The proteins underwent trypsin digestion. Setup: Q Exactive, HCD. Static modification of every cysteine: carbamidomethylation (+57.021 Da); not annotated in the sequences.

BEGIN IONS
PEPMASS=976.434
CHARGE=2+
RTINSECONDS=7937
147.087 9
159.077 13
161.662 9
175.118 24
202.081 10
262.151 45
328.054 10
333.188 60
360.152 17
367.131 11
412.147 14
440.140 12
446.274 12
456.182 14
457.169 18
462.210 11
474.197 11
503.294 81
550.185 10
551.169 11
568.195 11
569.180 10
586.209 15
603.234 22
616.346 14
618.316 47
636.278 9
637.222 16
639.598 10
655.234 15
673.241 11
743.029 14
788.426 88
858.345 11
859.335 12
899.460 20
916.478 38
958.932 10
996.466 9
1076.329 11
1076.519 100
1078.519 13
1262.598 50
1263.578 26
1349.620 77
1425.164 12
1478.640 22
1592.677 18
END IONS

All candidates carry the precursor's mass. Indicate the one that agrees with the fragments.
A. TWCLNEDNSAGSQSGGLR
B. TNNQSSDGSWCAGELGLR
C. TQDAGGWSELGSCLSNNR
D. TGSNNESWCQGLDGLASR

The answer is D.

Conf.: 99%
What each peak is: 175.118 y1, 262.151 y2, 333.188 y3, 446.274 y4, 503.294 y5, 618.316 y6, 788.426 y8, 916.478 y9, 1076.519 y10, 1262.598 y11, 1349.620 y12, 1478.640 y13, 159.077 b2, 360.152 b4, 474.197 b5, 603.234 b6, 899.460 y9-NH3, 456.182 b5-H2O, 457.169 b5-NH3, 586.209 b6-NH3, 673.241 b7-NH3, 858.345 b8-H2O, 859.335 b8-NH3, 202.081 SN internal